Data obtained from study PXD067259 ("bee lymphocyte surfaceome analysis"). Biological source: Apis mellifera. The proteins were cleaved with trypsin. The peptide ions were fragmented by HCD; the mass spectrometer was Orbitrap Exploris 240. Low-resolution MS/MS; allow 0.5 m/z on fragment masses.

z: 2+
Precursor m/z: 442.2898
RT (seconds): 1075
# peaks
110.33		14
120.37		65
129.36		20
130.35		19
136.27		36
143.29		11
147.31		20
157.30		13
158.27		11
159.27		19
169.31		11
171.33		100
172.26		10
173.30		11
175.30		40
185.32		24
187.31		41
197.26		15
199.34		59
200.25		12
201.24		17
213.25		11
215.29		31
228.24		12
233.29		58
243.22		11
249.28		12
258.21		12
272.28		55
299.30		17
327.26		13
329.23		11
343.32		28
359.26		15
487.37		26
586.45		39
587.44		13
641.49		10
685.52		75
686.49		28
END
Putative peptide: VVVVQAIR
How sure: confident, 99%
Other possibilities: -
Chemical formula: C40H74N12O10
Theoretical neutral mass: 882.5651 Da
Mass error: -0.0 ppm
Backbone bonds with an ion: 5 of 7
Protein match: Coatomer subunit gamma (412083, A0A7M7GMC3)
Location: 398-405
Observed mass: 882.565 Da
Order not shown by the fragments: A6-I7
Identified fragments:
171.33 → a2
175.30 → y1
199.34 → b2
343.32 → y6(2+)
359.26 → y3
487.37 → y4
586.45 → y5
587.44 → y5 13C
685.52 → y6
686.49 → y6 13C